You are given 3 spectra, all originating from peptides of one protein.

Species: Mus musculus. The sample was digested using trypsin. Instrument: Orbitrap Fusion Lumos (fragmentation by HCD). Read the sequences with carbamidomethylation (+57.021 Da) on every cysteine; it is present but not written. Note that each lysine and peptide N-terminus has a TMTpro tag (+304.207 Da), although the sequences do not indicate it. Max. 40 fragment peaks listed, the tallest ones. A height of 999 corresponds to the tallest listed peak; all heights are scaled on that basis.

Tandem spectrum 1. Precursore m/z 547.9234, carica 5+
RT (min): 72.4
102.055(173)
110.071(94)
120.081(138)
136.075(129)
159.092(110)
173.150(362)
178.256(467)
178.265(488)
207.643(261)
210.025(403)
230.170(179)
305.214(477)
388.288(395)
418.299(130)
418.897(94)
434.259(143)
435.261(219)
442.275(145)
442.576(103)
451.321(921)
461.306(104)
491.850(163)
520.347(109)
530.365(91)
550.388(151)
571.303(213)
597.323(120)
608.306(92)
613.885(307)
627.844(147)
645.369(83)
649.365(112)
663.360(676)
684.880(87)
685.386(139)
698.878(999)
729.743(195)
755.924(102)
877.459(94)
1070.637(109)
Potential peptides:
1. HEGLERDLAALEDKVK | 0.99
Assignments: imm. E at 102.055 | imm. H at 110.071 | whole tag at 305.214 | b8(3+) at 418.897 | b1 at 442.275 | b9(3+) at 442.576 | y1 at 451.321 | y3(2+) at 491.850 | y2 at 550.388 | b7(2+) at 571.303 | y5(2+) at 613.885 | b8(2+) at 627.844 | b9(2+) at 663.360 | b10(2+) at 698.878 | b13(2+) at 877.459

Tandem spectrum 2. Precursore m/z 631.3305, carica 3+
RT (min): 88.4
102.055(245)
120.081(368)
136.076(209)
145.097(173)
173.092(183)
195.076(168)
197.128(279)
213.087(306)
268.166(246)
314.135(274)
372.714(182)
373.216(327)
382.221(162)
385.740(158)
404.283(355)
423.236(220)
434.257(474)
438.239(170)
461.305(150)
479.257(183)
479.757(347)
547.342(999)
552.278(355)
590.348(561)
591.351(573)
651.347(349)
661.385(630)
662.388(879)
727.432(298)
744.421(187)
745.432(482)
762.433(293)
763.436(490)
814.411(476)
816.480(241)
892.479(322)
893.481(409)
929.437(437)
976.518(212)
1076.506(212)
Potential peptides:
1. ELPTAFDYVEFTR | 0.99
Assignments: imm. E at 102.055 | imm. F at 120.081 | imm. Y at 136.076 | y3 at 423.236 | b1 at 434.257 | b2 at 547.342 | y4 at 552.278 | y5 at 651.347 | b4-H2O at 727.432 | y6 at 814.411 | b5 at 816.480 | y7 at 929.437 | y8 at 1076.506

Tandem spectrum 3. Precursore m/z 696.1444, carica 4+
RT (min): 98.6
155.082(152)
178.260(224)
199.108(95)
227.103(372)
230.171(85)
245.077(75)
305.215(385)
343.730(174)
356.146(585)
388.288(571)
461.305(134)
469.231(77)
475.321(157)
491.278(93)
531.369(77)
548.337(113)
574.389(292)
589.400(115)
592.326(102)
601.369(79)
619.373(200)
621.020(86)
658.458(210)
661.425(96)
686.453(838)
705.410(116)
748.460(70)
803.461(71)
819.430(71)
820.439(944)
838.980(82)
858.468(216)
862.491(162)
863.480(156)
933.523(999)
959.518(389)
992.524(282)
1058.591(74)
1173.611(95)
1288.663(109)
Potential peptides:
1. GLVSSDELAKDVTGAEALLER | 0.99
Assignments: whole tag at 305.215 | b2 at 475.321 | b3 at 574.389 | y5 at 601.369 | int(AKD) at 619.373 | b4 at 661.425 | b5 at 748.460 | y12(2+) at 803.461 | y13(2+) at 838.980 | y8 at 858.468 | b11(2+) at 862.491 | b6 at 863.480 | y9 at 959.518 | b7 at 992.524 | y10 at 1058.591 | y11 at 1173.611

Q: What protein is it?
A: Spectrin alpha chain, non-erythrocytic 1 (Sptan1, P16546).